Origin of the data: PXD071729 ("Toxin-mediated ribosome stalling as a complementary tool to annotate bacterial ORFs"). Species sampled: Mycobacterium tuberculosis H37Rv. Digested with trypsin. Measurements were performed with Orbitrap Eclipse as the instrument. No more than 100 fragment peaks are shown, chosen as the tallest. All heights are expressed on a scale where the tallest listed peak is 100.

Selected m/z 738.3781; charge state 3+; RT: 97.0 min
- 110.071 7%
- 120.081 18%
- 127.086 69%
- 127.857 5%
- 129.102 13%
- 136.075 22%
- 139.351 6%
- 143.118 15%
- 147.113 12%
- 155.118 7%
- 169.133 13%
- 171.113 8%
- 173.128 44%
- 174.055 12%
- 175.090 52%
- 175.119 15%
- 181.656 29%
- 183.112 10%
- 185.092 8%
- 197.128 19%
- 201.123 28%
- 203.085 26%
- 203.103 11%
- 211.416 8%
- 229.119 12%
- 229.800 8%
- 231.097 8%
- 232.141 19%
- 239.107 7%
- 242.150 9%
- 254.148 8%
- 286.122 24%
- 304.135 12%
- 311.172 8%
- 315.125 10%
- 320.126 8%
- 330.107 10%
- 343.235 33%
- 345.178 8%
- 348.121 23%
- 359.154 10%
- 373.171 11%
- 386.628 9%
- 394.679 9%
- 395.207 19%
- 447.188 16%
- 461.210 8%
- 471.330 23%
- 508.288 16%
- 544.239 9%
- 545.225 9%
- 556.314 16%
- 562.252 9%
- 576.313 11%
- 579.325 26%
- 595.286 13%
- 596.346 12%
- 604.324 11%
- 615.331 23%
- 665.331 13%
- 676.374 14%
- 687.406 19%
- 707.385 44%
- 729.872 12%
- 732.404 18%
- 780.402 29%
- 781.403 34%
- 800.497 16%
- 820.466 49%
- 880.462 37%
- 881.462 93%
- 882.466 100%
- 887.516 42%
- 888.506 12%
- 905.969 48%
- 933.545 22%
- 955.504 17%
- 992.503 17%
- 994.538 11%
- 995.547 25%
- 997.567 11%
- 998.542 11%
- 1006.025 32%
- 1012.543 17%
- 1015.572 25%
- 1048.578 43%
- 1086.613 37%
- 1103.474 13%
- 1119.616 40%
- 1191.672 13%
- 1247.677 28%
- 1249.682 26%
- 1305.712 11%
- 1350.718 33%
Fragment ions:
y1 +K	147.11
y3 +PV	343.24
y4 +K	471.33
y6 +TD	687.41
y7 +L	800.50
y8 +S	887.52
y9 +Q	1015.57
y9(2+)	508.29
y10 +A	1086.61
y11 +Y	1249.68
y12 +T	1350.72
y13(2+) +I	732.40
y15(2+) +EW[Dioxidation]	905.97
y16(2+) +V	955.50
y17(2+) +T	1006.03
b2 +AM	203.09
b3 +T	304.14
y1-H2O	129.10
y9-H2O	997.57
y9-NH3	998.54
b3-H2O	286.12
a2	175.09
int(TDK)	345.18
int(VEW[Dioxidation])	447.19
int(MTVE)	461.21
int(EW[Dioxidation]IT)	562.25
imm Y	136.08
Putative peptide: AMTVEW[Dioxidation]ITYAQSLTDKPVK - 0.85; alternatively another sequence or form - 0.15
Precursor mass error: +1.8 ppm
Intensity explained: 31%
Backbone bonds with an ion: 14 of 18
Measured neutral mass: 2212.112 Da
Order taken from the database: A1-M2, E5-W6, T14-D15, P17-V18